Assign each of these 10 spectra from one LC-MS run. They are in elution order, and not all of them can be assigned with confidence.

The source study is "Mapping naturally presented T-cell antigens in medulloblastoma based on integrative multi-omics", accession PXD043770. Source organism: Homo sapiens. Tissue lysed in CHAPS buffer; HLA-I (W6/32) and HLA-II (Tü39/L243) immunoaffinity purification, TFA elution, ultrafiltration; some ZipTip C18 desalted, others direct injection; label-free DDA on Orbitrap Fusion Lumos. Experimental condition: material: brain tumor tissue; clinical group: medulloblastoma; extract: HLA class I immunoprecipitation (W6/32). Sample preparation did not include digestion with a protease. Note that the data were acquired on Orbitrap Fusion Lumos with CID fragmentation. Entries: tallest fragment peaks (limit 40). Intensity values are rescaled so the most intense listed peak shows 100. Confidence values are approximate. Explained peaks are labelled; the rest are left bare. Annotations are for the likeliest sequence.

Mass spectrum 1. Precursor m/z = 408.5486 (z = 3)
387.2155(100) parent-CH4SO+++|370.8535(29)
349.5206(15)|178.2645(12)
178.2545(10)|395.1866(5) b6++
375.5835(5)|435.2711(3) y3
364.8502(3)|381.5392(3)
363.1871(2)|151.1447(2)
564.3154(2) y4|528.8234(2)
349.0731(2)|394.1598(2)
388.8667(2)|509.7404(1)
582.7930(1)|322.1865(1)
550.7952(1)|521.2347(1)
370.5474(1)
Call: RRM[Oxidation]AEEFRL (90%)
Chemical formula: C51H86N18O15S | Precursor mass error: -0.1 ppm | Backbone bonds with an ion: 2 of 8 | Protein's organism: Homo sapiens

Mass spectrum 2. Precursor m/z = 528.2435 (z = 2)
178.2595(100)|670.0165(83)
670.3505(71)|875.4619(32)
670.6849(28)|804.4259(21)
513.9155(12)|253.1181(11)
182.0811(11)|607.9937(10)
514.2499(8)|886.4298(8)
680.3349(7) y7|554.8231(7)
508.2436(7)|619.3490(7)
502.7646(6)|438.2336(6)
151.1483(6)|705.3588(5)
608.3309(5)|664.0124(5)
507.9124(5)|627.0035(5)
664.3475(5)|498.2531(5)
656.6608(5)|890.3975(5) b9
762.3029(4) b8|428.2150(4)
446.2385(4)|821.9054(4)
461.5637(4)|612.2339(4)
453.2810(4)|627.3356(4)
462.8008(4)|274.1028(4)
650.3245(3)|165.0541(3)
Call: DPYGSGGQKF (90%)
Chemical formula: C47H66N12O16 | Precursor mass error: +0.4 ppm | Backbone bonds with an ion: 3 of 9 | Protein's organism: Homo sapiens

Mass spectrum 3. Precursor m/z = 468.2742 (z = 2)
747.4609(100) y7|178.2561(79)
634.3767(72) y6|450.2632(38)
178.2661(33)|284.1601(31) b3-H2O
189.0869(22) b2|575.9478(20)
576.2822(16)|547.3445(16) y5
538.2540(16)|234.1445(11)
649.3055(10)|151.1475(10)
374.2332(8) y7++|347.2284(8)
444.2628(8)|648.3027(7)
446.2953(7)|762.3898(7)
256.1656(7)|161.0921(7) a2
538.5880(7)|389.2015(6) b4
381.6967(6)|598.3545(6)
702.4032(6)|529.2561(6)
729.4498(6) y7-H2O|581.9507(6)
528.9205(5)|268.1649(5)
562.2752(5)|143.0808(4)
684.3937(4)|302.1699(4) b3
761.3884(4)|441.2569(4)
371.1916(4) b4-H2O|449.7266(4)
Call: TSLSSKILS (75%) or anything else (25%)

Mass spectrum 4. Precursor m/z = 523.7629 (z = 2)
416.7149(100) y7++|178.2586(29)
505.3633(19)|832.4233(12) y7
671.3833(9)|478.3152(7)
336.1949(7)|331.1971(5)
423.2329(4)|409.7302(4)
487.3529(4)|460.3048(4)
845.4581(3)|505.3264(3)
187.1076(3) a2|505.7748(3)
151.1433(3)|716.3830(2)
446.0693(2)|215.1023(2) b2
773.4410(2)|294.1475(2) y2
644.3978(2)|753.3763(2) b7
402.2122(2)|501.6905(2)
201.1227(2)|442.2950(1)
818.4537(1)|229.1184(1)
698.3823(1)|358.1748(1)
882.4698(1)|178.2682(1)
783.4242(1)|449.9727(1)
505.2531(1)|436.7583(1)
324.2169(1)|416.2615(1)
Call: VDPEALQKM[Oxidation] (85%) or anything else (15%)
Chemical formula: C44H75N11O16S | Precursor mass error: -0.1 ppm | Backbone bonds with an ion: 2 of 8 | Protein's organism: Homo sapiens

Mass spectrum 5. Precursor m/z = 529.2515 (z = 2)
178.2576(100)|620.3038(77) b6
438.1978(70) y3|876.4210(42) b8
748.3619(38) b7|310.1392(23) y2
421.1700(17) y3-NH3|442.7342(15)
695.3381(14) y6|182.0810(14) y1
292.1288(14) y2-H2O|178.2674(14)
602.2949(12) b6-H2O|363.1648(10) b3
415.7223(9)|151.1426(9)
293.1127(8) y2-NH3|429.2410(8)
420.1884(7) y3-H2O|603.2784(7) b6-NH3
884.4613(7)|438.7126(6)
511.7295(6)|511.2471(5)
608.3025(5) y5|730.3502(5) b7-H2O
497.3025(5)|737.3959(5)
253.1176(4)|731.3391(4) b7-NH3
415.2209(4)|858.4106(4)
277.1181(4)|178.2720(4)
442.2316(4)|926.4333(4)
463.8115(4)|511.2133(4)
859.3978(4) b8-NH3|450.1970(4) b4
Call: QAYSGIQQY (99%)
Chemical formula: C47H68N12O16 | Precursor mass error: +0.8 ppm | Backbone bonds with an ion: 5 of 8

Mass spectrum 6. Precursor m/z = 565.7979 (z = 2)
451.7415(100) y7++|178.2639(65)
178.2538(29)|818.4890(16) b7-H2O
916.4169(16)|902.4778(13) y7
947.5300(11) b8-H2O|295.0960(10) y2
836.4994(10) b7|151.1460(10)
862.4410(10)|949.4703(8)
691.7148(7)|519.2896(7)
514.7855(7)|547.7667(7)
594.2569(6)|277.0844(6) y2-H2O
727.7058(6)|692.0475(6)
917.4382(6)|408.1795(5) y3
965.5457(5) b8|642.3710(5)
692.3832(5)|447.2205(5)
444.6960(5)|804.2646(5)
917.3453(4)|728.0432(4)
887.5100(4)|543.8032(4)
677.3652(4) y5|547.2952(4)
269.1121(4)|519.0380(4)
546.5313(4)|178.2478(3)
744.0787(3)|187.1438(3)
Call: EVPQRLLEM[Oxidation] (99%)
Chemical formula: C48H83N13O16S | Precursor mass error: +1.0 ppm | Backbone bonds with an ion: 5 of 8 | Protein's organism: Homo sapiens

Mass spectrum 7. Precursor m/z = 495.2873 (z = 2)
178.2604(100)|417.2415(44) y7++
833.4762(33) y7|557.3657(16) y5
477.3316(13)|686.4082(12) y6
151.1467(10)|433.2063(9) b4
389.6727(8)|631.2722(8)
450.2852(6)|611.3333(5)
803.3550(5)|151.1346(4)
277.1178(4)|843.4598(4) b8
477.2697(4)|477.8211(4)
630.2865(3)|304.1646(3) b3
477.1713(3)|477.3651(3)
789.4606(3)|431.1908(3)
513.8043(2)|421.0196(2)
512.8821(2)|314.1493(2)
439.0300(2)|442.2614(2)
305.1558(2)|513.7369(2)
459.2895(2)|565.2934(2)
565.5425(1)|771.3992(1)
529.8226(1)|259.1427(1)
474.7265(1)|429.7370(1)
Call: GVFEPTIVK (99%)
Chemical formula: C47H76N10O13 | Precursor mass error: +0.7 ppm | Backbone bonds with an ion: 4 of 8 | Protein's organism: Homo sapiens

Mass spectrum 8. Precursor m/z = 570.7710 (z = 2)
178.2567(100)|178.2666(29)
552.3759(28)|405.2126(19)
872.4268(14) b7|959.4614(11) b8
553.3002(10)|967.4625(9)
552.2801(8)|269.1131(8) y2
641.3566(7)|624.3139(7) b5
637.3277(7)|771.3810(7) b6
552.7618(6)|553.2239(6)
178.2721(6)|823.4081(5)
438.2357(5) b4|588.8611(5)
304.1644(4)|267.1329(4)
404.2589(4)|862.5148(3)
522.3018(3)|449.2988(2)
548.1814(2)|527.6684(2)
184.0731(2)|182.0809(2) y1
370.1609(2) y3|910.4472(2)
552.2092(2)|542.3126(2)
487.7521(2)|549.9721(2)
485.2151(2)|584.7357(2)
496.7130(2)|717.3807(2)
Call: KPPDWFTSY (99%)
Chemical formula: C56H73N11O15 | Precursor mass error: -1.2 ppm | Backbone bonds with an ion: 5 of 8 | Protein's organism: Homo sapiens
Probably mixed in: ATGSWDSFLR (2+, m/z 570.28): y4 522.3018, y5 637.3277, y6 823.4081, y7 910.4472, y8 967.4625

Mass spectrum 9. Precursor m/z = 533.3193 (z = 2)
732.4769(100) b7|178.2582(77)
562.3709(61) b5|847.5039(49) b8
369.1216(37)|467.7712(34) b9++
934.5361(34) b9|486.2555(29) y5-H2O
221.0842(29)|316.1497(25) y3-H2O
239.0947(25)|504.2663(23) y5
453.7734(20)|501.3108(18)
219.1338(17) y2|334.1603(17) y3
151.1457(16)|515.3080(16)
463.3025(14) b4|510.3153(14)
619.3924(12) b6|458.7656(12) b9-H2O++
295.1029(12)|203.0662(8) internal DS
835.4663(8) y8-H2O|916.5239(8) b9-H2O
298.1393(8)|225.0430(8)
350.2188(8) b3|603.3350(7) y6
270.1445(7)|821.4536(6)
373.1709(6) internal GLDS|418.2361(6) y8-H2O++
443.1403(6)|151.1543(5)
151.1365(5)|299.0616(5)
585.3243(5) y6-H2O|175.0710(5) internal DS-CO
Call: VLHLVGLDSL (99%)
Chemical formula: C49H84N12O14 | Precursor mass error: +1.0 ppm | Backbone bonds with an ion: 7 of 9 | Protein's organism: Homo sapiens

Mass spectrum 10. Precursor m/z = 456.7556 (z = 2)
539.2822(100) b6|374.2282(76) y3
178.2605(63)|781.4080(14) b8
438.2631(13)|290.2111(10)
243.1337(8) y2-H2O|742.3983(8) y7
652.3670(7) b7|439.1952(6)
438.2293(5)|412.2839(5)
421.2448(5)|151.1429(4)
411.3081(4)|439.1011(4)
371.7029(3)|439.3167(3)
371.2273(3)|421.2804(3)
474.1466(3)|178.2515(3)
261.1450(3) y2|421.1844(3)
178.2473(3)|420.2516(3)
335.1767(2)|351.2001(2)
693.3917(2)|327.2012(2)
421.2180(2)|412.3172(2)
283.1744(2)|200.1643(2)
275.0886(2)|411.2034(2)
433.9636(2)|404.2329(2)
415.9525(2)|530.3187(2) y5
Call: GIPDGVLEL (99%)
Chemical formula: C41H69N9O14 | Precursor mass error: +0.3 ppm | Backbone bonds with an ion: 5 of 8 | Protein's organism: Homo sapiens